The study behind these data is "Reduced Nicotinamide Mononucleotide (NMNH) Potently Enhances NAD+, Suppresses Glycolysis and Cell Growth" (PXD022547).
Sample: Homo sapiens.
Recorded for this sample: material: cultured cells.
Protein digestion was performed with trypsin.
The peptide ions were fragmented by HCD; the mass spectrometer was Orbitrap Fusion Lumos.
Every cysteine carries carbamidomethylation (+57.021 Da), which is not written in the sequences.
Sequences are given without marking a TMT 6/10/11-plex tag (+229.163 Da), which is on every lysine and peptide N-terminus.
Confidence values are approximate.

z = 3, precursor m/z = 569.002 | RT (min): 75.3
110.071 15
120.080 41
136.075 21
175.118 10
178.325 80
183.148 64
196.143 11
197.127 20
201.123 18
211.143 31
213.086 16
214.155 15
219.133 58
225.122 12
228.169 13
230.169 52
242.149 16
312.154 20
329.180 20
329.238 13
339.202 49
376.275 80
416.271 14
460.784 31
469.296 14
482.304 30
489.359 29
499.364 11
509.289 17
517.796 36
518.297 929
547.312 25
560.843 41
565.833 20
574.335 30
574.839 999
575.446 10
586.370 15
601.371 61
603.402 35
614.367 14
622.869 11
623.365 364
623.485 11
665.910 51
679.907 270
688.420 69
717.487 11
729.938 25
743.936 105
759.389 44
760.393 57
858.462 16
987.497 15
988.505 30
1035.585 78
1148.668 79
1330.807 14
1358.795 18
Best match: KFGEDLPIQLS (very strong, 99%)
PTMs: only the fixed ones
Elemental formula: C73[13C]8H131N15[15N]2O22
Calculated monoisotopic mass: 1703.9864 Da
Share of listed intensity explained: 76%
Backbone bonds with an ion: 6 of 10
From protein: Exonuclease 3'-5' domain-containing protein 2 (EXD2, Q9NVH0)
Position in protein: 611-621
Stretches of unproven order: K1-E4, L10-S11
Matched peaks:
| m/z | ion |
|---|---|
| 120.08 | F immonium |
| 183.15 | internal-LP-CO |
| 201.12 | y2-H2O |
| 211.14 | internal-LP |
| 214.16 | internal-IQ-CO |
| 219.13 | y2 |
| 230.17 | whole tag |
| 242.15 | internal-IQ |
| 329.18 | y3-H2O |
| 339.20 | internal-PIQ |
| 460.78 | b4++ |
| 509.29 | b5-H2O++ |
| 518.30 | b5++ |
| 565.83 | b6-H2O++ |
| 574.84 | b6++ |
| 623.37 | b7++ |
| 679.91 | b8++ |
| 743.94 | b9++ |
| 1035.59 | b5 |
| 1148.67 | b6 |
| 1330.81 | a8 |
| 1358.80 | b8 |
Looks chimeric with: VSMPDVELNLK [z=3] - y1 376.28, b2 416.27, y2 489.36, b3 547.31, y3 603.40, b5 759.39, b6 858.46, b7 987.50